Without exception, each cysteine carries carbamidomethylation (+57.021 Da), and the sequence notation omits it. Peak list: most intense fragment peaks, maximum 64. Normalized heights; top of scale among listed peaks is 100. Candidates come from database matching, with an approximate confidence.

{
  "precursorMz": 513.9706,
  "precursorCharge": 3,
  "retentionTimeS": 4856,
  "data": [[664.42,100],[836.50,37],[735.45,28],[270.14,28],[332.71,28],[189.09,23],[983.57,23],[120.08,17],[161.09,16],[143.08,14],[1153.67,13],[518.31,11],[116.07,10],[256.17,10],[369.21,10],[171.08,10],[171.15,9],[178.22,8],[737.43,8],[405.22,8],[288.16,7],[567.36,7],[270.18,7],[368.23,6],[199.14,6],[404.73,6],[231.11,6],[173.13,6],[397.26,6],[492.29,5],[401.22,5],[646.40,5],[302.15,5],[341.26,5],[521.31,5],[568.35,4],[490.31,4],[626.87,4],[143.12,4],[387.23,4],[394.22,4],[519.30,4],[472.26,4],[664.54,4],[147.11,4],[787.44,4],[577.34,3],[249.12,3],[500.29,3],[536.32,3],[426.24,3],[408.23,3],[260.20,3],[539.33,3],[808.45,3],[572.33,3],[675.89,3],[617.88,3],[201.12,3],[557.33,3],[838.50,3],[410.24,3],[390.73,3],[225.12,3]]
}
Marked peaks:
- 147.11: y1 +K
- 260.20: y2 +L
- 397.26: y3 +H
- 567.36: y5 +GL
- 664.42: y6 +P
- 332.71: y6²⁺
- 735.45: y7 +A
- 368.23: y7²⁺
- 836.50: y8 +T
- 983.57: y9 +F
- 492.29: y9²⁺
- 1153.67: y11 +GL
- 577.34: y11²⁺
- 189.09: b2 +ST
- 288.16: b3 +V
- 387.23: b4 +V
- 557.33: b6 +GL
- 410.24: y8-NH3²⁺
- 617.88: y12-H2O²⁺
- 171.08: b2-H2O
- 270.14: b3-H2O
- 369.21: b4-H2O
- 426.24: b5-H2O
- 787.44: b8-H2O
- 161.09: a2
- 171.15: internal-VV-CO
- 173.13: internal-TV-CO
- 199.14: internal-VV
- 201.12: internal-TV
- 231.11: internal-FT-H2O
- 249.12: internal-FT
- 256.17: internal-VVG
- 270.18: internal-VGL
- 405.22: internal-PGLH
- 518.31: internal-PGLHL
- 120.08: imm. F
Candidate sequences: {"STVVGLFTAPGLHLK": "very high, 99%"}
Theoretical neutral mass: 1538.8821 Da
Share of listed intensity explained: 77%
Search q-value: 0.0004
Measured neutral mass: 1538.890 Da
Termini: one end was not made by the enzyme
Order not shown by the fragments: S1-T2, G5-L6, G11-L12

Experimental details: Enzymatic digestion was performed using trypsin. MS/MS on Orbitrap Fusion Lumos, fragmentation by HCD.